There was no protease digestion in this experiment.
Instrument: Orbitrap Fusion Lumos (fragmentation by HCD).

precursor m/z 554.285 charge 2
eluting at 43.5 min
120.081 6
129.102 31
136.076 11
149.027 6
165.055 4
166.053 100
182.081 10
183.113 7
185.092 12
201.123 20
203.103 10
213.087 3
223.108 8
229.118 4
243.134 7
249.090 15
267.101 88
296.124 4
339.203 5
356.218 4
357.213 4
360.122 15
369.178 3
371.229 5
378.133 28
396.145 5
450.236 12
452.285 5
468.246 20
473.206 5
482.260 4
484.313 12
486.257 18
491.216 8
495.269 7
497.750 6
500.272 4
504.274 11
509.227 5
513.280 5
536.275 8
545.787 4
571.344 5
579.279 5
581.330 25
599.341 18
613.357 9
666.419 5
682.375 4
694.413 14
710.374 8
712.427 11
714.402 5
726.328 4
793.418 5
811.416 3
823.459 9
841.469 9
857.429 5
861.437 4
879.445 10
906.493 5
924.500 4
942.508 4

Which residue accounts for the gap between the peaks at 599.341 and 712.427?
The residue mass of leucine or isoleucine (L/I) is 113.084, which matches the gap of 113.086.

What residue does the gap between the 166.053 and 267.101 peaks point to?
Here the gap is 101.048, a match for threonine (T) with its residue mass of 101.048.

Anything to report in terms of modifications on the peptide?
Yes. To be listed: oxidation on M9.

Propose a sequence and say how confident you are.
EVKEIIETM[Oxidation] (very high, 99%)

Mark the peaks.
166.053 y1; 201.123 a2; 203.103 y2-CH4SO; 229.118 b2; 243.134 internal EI; 249.090 y2-H2O; 267.101 y2; 339.203 b3-H2O; 356.218 internal EII; 357.213 b3; 371.229 internal KEI; 378.133 y3-H2O; 396.145 y3; 468.246 b4-H2O; 484.313 internal KEII; 486.257 b4; 491.216 y4-H2O; 509.227 y4; 571.344 a5; 581.330 b5-H2O; 599.341 b5; 694.413 b6-H2O; 712.427 b6; 823.459 b7-H2O; 841.469 b7; 861.437 y7-H2O; 879.445 y7; 924.500 b8-H2O; 942.508 b8